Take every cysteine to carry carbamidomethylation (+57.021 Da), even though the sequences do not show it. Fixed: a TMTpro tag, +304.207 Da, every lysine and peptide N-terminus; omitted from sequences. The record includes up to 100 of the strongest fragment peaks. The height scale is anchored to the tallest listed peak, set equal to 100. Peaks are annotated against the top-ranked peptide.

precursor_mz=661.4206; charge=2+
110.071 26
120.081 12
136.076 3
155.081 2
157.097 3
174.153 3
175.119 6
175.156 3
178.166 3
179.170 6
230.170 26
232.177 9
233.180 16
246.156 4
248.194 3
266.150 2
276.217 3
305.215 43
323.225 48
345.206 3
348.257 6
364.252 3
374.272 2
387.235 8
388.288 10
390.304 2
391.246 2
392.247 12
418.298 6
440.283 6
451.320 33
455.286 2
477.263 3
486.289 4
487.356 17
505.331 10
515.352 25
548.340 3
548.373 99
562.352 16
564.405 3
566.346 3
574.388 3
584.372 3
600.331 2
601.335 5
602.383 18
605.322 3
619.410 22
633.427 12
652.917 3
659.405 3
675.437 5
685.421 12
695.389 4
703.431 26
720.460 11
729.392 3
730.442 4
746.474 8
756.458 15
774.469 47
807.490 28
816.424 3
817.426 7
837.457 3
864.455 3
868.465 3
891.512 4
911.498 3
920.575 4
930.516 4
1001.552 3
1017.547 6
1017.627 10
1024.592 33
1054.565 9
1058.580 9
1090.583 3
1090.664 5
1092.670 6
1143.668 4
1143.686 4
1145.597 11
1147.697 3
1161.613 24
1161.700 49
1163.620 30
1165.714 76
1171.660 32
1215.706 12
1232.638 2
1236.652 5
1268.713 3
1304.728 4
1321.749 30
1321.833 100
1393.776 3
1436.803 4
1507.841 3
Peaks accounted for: 451.320 y1; 548.373 y2; 619.410 y3; 720.460 y4; 807.490 y5; 920.575 y6; 515.352 b2; 602.383 b3; 703.431 b4; 774.469 b5; 584.372 b3-H2O; 685.421 b4-H2O; 756.458 b5-H2O; 374.272 a1; 487.356 a2; 574.388 a3; 675.437 a4; 746.474 a5; 1321.833 precursor; 305.215 cleaved tag
Ranked matches:
#1 PISTAPK, very high
Calculated mass: 1320.8262 Da
Mass error: +0.3 ppm
Cleavages seen: 6 of 6
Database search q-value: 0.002
Precursor neutral mass: 1320.827 Da

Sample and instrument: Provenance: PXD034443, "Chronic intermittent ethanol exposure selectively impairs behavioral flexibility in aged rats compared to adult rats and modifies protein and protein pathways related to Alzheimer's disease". Taxonomy: Rattus norvegicus. The sample: material: hippocampus; time: aged (70 weeks old at start); tmt mix: ethanol gavage and water gavage rats; fraction: 13. Proteins were cut into peptides with trypsin. Note that the instrument was Q Exactive HF.